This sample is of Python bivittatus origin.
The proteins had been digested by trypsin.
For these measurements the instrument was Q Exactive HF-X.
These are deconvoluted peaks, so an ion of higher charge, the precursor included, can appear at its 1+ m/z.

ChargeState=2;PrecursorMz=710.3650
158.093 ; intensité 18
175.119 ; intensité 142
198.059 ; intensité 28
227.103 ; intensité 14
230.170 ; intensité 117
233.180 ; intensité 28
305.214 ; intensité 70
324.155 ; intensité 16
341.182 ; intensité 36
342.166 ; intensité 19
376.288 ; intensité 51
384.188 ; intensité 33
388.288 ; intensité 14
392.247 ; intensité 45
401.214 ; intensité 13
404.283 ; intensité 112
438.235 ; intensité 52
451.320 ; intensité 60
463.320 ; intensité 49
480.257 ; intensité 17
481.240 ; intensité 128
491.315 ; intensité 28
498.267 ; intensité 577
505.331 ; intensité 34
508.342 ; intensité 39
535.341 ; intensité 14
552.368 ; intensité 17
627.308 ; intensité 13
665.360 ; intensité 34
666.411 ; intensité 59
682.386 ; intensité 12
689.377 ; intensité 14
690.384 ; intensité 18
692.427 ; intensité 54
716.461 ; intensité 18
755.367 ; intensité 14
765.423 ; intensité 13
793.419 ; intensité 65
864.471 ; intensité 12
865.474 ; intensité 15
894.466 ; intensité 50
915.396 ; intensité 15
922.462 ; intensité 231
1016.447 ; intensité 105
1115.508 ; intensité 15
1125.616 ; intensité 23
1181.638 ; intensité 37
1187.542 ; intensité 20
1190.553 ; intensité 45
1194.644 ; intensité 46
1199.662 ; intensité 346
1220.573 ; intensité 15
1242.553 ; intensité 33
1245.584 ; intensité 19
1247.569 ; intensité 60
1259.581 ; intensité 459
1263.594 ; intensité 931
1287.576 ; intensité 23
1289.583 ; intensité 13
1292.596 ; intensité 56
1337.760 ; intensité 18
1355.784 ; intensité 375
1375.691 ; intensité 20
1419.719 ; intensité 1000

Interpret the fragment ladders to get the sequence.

Precursor (2+) at m/z 710.3650: neutral mass 1418.715 Da.

The y ladder begins at 19.018 (water plus a proton) and is read from the C-terminus:
y1 175.119: +156.101 = R
y3 401.214: +226.095 = a gap, perhaps E + P
y4 498.267: +97.053 = P
y5 627.308: +129.041 = E
y6 755.367: +128.059 = Q
y7 915.396: +160.029 = C(+57.02)
y8 1016.447: +101.051 = T
Mass difference, last y ion to MH+: 403.28 = V with the terminal +304.21

In the b series, reading runs from the N-terminus and begins at a proton (1.007):
b1 404.283: +403.276 = V with the terminal +304.21
b2 505.331: +101.048 = T
b3 665.360: +160.029 = C(+57.02)
b4 793.419: +128.059 = Q
b5 922.462: +129.043 = E

Result: [TMTpro]-VTC[Carbamidomethyl]QEP[gap 226.095]R, incomplete where a mass is shown.

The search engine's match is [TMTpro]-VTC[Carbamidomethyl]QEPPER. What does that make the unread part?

PE accounts for the 226.095 gap (calc. 226.095).
Whole peptide: calculated 1418.715 Da, measured 1418.715.

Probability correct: 0.99
Fragment matches: 158.093 (y1-NH3+); 175.119 (y1+); 305.214 (intact tag); 324.155 (internal EPP); 376.288 (a1+); 384.188 (y3-NH3+); 401.214 (y3+); 404.283 (b1+); 480.257 (y4-H2O+); 481.240 (y4-NH3+); 498.267 (y4+); 505.331 (b2+); 627.308 (y5+); 665.360 (b3+); 755.367 (y6+); 765.423 (a4+); 793.419 (b4+); 894.466 (a5+); 915.396 (y7+); 922.462 (b5+); 1016.447 (y8+); 1419.719 (precursor+)